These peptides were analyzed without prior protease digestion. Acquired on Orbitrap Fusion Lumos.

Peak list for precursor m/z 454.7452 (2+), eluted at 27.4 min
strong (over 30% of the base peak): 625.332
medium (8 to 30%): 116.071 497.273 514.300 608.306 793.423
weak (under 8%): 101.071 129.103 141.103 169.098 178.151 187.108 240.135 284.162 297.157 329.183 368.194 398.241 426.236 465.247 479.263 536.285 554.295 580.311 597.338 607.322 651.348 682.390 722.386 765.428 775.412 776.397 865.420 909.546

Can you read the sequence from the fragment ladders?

The precursor at m/z 454.7452, charge 2+, has a neutral mass of 907.476 Da.

Take water plus a proton (19.018) as the start and read the y series from the C-terminus:
y1 116.071: +97.053 = P
y2 187.108: +71.037 = A
y3 284.162: +97.054 = P
y? 580.311: +296.149 = a gap of unknown composition
y? 651.348: +71.037 = A
From the final y ion to the full peptide (MH+): 257.14 = a mass that would fit A + W, or E + K, or R + T

Start at 1.007 (a proton) and follow the b series from the N-terminus:
b? 329.183: +328.176 = a gap of unknown composition
b? 426.236: +97.053 = P
b? 497.273: +71.037 = A
b? 625.332: +128.059 = Q
b? 722.386: +97.054 = P
b? 793.423: +71.037 = A
Last b ion to MH+ minus water: 97.05 = P

Result: <257.14>APAQPAP, incomplete where a mass is shown.

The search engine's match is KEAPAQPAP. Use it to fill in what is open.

The gap of 257.14 is KE, calculated 257.138.
Peptide mass: 907.476 Da (calculated).

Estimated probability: 0.99
Peak identities:
  116.071 y1
  187.108 y2
  284.162 y3
  580.311 y6
  651.348 y7
  329.183 b3
  426.236 b4
  497.273 b5
  625.332 b6
  722.386 b7
  793.423 b8
  169.098 y2-H2O
  240.135 b2-H2O
  479.263 b5-H2O
  607.322 b6-H2O
  608.306 b6-NH3
  775.412 b8-H2O
  776.397 b8-NH3
  398.241 a4
  597.338 a6
  765.428 a8
  297.157 int PAQ
  368.194 int APAQ
  465.247 int PAQPA
  101.071 Imm-Q